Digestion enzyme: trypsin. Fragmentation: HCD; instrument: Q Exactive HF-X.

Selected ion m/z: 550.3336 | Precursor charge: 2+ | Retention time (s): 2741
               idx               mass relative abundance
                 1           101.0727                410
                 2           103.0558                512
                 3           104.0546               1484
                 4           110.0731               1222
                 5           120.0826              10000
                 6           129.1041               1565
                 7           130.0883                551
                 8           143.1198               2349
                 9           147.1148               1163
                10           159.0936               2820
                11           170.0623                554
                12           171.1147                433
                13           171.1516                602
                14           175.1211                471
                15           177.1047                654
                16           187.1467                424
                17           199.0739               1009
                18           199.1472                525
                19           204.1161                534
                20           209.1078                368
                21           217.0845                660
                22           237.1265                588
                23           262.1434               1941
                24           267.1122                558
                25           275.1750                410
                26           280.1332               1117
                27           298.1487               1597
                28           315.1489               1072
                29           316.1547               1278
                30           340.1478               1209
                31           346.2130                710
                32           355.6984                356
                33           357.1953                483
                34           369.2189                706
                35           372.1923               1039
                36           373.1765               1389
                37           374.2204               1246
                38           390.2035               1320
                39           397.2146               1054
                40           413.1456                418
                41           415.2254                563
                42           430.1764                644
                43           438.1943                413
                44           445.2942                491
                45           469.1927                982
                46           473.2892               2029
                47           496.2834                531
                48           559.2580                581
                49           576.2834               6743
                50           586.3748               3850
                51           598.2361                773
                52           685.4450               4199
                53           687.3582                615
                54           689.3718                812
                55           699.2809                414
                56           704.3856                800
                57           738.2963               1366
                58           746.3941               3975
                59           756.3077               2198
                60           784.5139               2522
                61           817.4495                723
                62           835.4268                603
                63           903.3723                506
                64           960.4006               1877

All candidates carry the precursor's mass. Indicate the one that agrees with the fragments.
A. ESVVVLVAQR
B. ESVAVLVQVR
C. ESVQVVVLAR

A. Matched b and y ions by option: 9 for A, 4 for B and 4 for C.

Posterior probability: 99%
Peaks accounted for:
mz,ion
101.07,Q immonium
175.12,y_1
199.07,b_2-H2O
217.08,b_2
316.15,b_3
357.20,y_3-NH3
374.22,y_3
397.21,b_4-H2O
415.23,b_4
473.29,y_4
496.28,b_5-H2O
586.37,y_5
685.45,y_6
784.51,y_7
Another precursor seems to contribute: MAHEETGFGIWQDK/3 at m/z 550.26, with y_1 147.11, y_2 262.14, b_3 340.15, y_3 390.20, b_4 469.19, y_4 576.28, b_5 598.24, y_5 689.37, b_6 699.28, y_6 746.39, b_7 756.31, b_8 903.37, b_9 960.40